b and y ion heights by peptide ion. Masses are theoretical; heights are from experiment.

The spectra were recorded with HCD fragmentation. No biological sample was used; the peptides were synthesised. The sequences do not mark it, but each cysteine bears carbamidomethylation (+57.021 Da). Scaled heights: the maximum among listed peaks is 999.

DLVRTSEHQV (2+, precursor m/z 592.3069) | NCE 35
118.086[26] <y1>; 229.118[437] <b2>; 246.145[122] <y2>; 328.187[14] <b3>
383.204[81] <y3>; 401.209[5] <b7^2>; 428.717[9] <y7^2>; 469.738[458] <b8^2>
478.251[567] <y8^2>; 484.288[64] <b4>; 512.246[9] <y4>; 533.767[476] <b9^2>
534.793[50] <y9^2>; 585.336[23] <b5>; 599.278[11] <y5>; 672.367[74] <b6>
700.326[16] <y6>; 801.410[999] <b7>; 856.427[28] <y7>; 938.469[604] <b8>
955.496[26] <y8>

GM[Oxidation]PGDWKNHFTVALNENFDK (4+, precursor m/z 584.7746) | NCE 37
147.113[921] <y1>; 205.064[900] <b2>; 262.140[886] <y2>; 359.138[126] <b4>
409.208[739] <y3>; 523.251[753] <y4>; 524.254[279] <b14^3>; 644.282[299] <b11^2>
652.294[557] <y5>; 711.345[93] <y18^3>; 729.335[114] <b13^2>; 766.337[999] <y6>
879.421[309] <y7>; 950.458[271] <y8>; 1049.526[185] <y9>; 1066.513[98] <y18^2>
1150.574[171] <y10>

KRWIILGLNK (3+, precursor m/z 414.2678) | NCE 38
147.113[402] <y1>; 236.145[77] <b3^2>; 261.156[999] <y2>; 285.203[245] <b2>
292.687[100] <b4^2>; 374.240[113] <y3>; 431.261[750] <y4>; 471.283[320] <b3>
544.345[509] <y5>; 584.367[672] <b4>; 657.429[80] <y6>; 697.451[244] <b5>
867.556[118] <b7>

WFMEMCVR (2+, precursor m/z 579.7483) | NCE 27
175.119[42] <y1>; 274.187[15] <y2>; 334.155[237] <b2>; 413.174[13] <y6^2>
434.218[72] <y3>; 465.195[22] <b3>; 486.709[11] <y7^2>; 565.258[154] <y4>
594.238[12] <b4>; 694.301[275] <y5>; 825.342[999] <y6>; 972.410[322] <y7>

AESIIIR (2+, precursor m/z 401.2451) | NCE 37
175.119[766] <y1>; 201.087[382] <b2>; 257.689[4] <y4^2>; 288.119[61] <b3>
288.203[305] <y2>; 401.287[873] <y3>; 514.371[204] <y4>; 601.403[999] <y5>
730.446[74] <y6>

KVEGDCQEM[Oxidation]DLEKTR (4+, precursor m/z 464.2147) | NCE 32
175.119[333] <y1>; 228.171[174] <b2>; 267.156[71] <y4^2>; 276.167[332] <y2>
323.698[368] <y5^2>; 357.213[380] <b3>; 381.211[221] <y6^2>; 404.262[608] <y3>
414.235[258] <b4>; 442.532[66] <y10^3>; 454.729[629] <y7^2>; 519.250[733] <y8^2>
529.262[999] <b5>; 533.304[697] <y4>; 583.280[99] <y9^2>; 646.388[360] <y5>
663.295[81] <y10^2>; 689.292[210] <b6>; 761.415[434] <y6>; 908.451[74] <y7>

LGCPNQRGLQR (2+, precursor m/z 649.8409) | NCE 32
171.113[98] <b2>; 175.119[999] <y1>; 303.178[72] <y2>; 331.143[571] <b3>
473.283[373] <y4>; 484.773[363] <y8^2>; 542.239[53] <b5>; 562.785[56] <b10^2>
564.788[193] <y9^2>; 593.299[180] <y10^2>; 826.399[200] <b7>; 883.420[111] <b8>
996.504[141] <b9>; 1124.563[640] <b10>

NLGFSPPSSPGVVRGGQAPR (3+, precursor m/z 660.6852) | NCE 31
172.108[7] <y3^2>; 175.119[78] <y1>; 228.134[383] <b2>; 272.172[16] <y2>
285.156[214] <b3>; 432.224[33] <b4>; 519.256[47] <b5>; 528.289[16] <y5>
547.315[32] <y11^2>; 585.310[12] <y6>; 590.831[21] <y12^2>; 634.347[40] <y13^2>
682.873[250] <y14^2>; 731.400[999] <y15^2>; 774.916[681] <y16^2>; 848.450[166] <y17^2>
876.961[524] <y18^2>; 903.468[19] <b19^2>; 1041.500[131] <b11>

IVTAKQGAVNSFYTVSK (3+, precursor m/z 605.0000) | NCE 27
147.113[301] <y1>; 213.160[284] <b2>; 234.145[111] <y2>; 333.213[45] <y3>
434.261[60] <y4>; 597.324[121] <y5>; 714.878[183] <y13^2>; 744.393[149] <y6>
750.396[90] <y14^2>; 769.457[87] <b8>; 800.920[999] <y15^2>; 831.425[194] <y7>
850.454[194] <y16^2>; 868.525[62] <b9>; 945.468[242] <y8>; 1044.536[37] <y9>
1172.595[67] <y11>; 1300.653[61] <y12>